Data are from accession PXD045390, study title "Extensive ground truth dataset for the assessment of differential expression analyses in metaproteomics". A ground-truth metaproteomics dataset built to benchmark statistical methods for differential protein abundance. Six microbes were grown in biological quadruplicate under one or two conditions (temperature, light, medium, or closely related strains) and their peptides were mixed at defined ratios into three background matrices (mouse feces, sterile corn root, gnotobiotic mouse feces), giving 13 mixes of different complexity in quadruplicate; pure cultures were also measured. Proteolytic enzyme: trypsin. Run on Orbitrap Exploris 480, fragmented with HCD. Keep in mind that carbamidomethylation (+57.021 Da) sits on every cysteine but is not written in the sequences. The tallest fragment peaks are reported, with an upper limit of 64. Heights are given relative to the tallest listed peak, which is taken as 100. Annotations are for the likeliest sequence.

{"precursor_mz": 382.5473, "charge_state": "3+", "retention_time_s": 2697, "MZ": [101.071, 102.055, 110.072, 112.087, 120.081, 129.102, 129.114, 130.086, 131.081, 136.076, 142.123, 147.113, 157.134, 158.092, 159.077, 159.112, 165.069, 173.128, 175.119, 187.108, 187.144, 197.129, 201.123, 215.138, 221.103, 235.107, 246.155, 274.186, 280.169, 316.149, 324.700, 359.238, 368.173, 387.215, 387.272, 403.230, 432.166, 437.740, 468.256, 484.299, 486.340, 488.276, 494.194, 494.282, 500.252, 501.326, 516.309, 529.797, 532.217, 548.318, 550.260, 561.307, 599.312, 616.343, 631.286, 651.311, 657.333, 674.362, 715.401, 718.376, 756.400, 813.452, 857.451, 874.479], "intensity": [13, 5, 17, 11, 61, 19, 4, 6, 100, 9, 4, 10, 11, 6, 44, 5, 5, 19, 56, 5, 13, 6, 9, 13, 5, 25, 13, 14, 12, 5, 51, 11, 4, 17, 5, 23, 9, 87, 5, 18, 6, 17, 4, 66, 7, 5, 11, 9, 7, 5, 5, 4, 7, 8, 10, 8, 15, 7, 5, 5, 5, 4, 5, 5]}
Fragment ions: y1 175.119, y4^2+ 280.169, y5 674.362, y6^2+ 387.215, y7 874.479, y7^2+ 437.740, y8^2+ 494.282, y9^2+ 529.797, b2 159.077, y1-17 158.092, y5-17 657.333, y6-17 756.400, y7-17 857.451, a2 131.081, internal-TV-28 173.128, internal-IT-28 187.144, internal-IT-18 197.129, internal-TV 201.123, internal-IT 215.138, internal-TVD 316.149, imm. E 102.055, imm. R-17 112.087, imm. R 129.114
What it could be:
* SAITVDEVRR (confidence 99%)
Elemental formula: C47H84N16O17
Theoretical neutral mass: 1144.6200 Da
Mass error: +0.0 ppm
Matched intensity: 53%
Bonds covered: 7 of 9
Measured neutral mass: 1144.620 Da
Order taken from the database: E7-R9
Likely interfering peptide: CKAGDVIEVR, 3+, precursor 382.87. Ions: y2 274.186, y3 403.230, y4 516.309, b5 532.217, b6 631.286